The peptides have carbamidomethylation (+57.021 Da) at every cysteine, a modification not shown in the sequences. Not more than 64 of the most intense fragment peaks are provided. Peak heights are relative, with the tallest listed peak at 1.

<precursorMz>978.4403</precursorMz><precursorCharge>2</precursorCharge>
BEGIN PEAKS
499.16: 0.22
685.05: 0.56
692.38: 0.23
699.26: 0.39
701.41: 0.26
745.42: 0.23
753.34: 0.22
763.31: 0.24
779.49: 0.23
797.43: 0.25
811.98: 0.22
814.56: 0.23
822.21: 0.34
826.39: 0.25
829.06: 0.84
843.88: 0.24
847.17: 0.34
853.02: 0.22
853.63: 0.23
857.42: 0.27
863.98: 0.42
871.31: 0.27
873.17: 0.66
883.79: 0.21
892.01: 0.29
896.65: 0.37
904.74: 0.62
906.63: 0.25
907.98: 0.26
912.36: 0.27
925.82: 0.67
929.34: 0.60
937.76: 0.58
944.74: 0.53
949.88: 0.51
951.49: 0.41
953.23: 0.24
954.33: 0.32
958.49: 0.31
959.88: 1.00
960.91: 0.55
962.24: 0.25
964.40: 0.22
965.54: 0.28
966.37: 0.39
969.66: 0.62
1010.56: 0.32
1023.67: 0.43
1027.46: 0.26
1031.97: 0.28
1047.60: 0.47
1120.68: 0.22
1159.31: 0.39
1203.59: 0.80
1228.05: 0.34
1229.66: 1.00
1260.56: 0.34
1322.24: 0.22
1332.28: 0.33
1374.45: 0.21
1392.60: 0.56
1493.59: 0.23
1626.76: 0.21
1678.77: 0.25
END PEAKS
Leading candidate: FPW(diox)TYSDTETCYLLK
ID confidence: fairly high, 85%
Mods: dioxidation on W3
Precursor mass error: +0.1 ppm
Share of listed intensity explained: 23%
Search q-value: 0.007
Order not shown by the fragments: P2-W3, T8-E9, C11-K15
Ions assigned: 1229.66 = y10, 904.74 = y14^2+, 969.66 = precursor-H2O^2+, 929.34 = b7, 1392.60 = y11, 1159.31 = b9, 1260.56 = b10, 1027.46 = y8, 797.43 = y6, 1678.77 = b13-H2O, 1493.59 = y12, 779.49 = y6-H2O, 814.56 = b6

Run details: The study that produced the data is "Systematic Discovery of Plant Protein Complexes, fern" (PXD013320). Sampled organism(s): Ceratopteris richardii. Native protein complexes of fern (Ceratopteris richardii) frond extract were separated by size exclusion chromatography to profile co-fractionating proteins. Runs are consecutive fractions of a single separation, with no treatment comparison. Sample details: run type: fraction series; material: frond extract; extract: native extract, size exclusion chromatography. Proteins were proteolysed with trypsin. Instrument = Orbitrap Fusion. Fragments were measured at unit resolution, so match them within 0.5 m/z.